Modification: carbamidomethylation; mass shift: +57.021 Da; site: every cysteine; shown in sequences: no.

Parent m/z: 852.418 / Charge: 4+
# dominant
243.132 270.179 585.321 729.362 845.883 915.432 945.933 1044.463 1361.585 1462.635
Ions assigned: 243.132 [internal IE]; 270.179 [b3]; 585.321 [b6]; 729.362 [y7]; 915.432 [y9]; 1044.463 [y10]; 1361.585 [y13]; 1462.635 [y14]
Top candidate: GVIESVVTIEDDFITVVQTTTDEGESGSHSVR, possible, 60%
Observed mass: 3405.643 Da

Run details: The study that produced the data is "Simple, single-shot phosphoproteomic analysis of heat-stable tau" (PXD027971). The study covers Macaca mulatta and Rattus norvegicus. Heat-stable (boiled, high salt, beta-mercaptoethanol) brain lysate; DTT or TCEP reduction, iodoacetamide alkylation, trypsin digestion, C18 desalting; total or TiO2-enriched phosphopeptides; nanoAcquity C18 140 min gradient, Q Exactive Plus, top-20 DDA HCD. Sample conditions: material: dorsolateral prefrontal cortex; time: 28.6 years of age; age group: aged; extract: heat-stable fraction, TiO2 phosphopeptide enrichment. Digested with trypsin.